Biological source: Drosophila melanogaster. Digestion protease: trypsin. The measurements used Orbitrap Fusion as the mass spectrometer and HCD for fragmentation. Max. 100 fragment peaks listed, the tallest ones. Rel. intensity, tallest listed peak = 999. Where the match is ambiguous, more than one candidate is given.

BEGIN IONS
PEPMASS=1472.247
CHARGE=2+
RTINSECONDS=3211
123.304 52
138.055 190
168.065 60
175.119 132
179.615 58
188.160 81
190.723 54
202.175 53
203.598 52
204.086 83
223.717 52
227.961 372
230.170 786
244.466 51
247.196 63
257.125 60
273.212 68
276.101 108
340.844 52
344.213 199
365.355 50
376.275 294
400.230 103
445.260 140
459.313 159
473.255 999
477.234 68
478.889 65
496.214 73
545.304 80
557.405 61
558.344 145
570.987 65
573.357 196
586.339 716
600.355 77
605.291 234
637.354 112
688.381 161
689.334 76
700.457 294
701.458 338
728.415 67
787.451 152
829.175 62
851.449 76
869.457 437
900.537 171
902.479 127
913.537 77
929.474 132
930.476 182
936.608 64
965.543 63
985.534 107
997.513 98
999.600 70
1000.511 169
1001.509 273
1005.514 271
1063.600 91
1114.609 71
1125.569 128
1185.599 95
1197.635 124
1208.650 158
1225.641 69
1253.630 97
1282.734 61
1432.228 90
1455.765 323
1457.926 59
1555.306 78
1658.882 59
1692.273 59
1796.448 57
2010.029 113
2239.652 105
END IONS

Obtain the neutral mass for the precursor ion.
Neutral mass: 2942.479 Da; formula: (m/z − 1.00728) × 2.

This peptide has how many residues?
Residue count: 21.

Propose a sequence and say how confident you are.
[TMT6plex]-NELPADQQQQQQQDVLVDNM[Oxidation]K[TMT6plex] [0.99]

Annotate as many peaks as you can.
230.170 [cleaved tag] | 344.213 [b1] | 376.275 [y1] | 445.260 [a2] | 459.313 [y2-CH4SO] | 473.255 [b2] | 558.344 [a3] | 573.357 [y3-CH4SO] | 586.339 [b3] | 637.354 [y3] | 688.381 [y4-CH4SO] | 787.451 [y5-CH4SO] | 851.449 [y5] | 869.457 [b6] | 900.537 [y6-CH4SO] | 997.513 [b7] | 999.600 [y7-CH4SO] | 1063.600 [y7] | 1125.569 [b8] | 1225.641 [a9] | 1253.630 [b9]

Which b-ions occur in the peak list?
b1, b2, b3, b6, b7, b8 and b9.

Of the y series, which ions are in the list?
y1, y3, y5 and y7.

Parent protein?
LP17541p (Dmel\CG3108, Q9W475), residues 48 to 68.